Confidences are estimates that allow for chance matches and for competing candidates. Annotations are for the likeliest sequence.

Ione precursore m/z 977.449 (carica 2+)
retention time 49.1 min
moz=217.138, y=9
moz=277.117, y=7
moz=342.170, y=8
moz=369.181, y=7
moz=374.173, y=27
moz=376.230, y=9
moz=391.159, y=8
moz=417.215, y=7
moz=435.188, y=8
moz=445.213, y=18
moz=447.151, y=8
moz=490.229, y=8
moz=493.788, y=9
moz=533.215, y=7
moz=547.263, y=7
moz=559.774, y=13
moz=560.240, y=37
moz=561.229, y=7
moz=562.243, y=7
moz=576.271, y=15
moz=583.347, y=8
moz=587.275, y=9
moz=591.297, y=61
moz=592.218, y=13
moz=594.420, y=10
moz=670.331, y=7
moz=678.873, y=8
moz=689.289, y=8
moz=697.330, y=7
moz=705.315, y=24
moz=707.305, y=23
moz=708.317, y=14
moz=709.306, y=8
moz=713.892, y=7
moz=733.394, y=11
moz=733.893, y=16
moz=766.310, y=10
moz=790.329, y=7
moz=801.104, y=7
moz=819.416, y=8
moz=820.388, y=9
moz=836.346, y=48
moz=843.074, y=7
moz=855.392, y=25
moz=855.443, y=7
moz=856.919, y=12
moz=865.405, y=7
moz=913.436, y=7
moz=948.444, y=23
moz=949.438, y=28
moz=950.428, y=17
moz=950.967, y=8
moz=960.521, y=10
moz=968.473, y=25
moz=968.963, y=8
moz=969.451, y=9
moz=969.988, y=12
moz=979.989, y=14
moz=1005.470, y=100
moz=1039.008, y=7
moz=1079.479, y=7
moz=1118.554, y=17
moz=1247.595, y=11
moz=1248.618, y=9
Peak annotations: {"y5": 591.297, "y7 +EV": 819.416, "y8 +E": 948.444, "y9 +G": 1005.470, "y10 +I": 1118.554, "y10(2+)": 559.774, "y11 +E": 1247.595, "y15(2+)": 855.392, "b3 +MIE": 374.173, "b4 +A": 445.213, "b5 +D": 560.240, "b6 +F": 707.305, "b7 +E": 836.346, "b8 +I": 949.438, "b6-H2O": 689.289, "a2": 217.138, "a4": 417.215, "internal FE": 277.117}
Rank 1: MIEADFEIGEEVSEEVK
Assignment confidence: firm, 99%
PTMs: none; Molecular formula: C84H132N18O33S; Theoretical neutral mass: 1952.8925 Da; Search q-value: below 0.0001

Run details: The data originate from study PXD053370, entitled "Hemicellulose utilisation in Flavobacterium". organism=Flavobacterium sp. F52. Conditions of this sample: strain: DSM2064 (UW101); material: whole cells; medium: minimal A medium with xyloglucan. Enzymatic digestion was performed using trypsin. MS/MS acquired on Orbitrap Fusion.